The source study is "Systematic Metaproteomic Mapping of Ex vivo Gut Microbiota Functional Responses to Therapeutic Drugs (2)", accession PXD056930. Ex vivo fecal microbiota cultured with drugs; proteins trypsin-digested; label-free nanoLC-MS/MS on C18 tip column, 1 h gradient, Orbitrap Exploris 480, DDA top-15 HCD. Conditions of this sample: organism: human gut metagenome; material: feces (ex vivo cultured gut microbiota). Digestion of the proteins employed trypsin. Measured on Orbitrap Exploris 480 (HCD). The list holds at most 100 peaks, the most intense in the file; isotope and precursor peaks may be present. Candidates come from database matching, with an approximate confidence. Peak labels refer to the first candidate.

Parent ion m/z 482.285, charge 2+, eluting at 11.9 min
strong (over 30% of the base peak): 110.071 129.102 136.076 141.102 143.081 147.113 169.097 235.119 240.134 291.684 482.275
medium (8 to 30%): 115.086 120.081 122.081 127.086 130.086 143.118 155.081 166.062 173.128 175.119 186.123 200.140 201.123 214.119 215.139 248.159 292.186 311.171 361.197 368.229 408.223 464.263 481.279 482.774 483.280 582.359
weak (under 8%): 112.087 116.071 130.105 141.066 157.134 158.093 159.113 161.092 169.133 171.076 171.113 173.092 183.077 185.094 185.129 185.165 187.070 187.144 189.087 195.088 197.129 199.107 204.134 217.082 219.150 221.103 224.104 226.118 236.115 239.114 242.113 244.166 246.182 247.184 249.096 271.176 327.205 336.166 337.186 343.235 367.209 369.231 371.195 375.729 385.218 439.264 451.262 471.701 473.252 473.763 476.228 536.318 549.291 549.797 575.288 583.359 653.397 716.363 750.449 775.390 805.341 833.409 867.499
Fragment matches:
215.139 y2
343.235 y3
582.359 y6
291.684 y6^2
653.397 y7
327.205 y7^2
750.449 y8
375.729 y8^2
143.081 b2
214.119 b3
311.171 b4
197.129 y2-H2O
115.086 a2
186.123 a3
292.186 y6^2+i
583.359 y6+i
Likeliest peptide: AAAPAPAAKPV
Assignment confidence: 99%
Calculated monoisotopic mass: 962.5549 Da
Share of listed intensity explained: 18%
Bond coverage: 6 of 10
Cleavage: one end was not made by the enzyme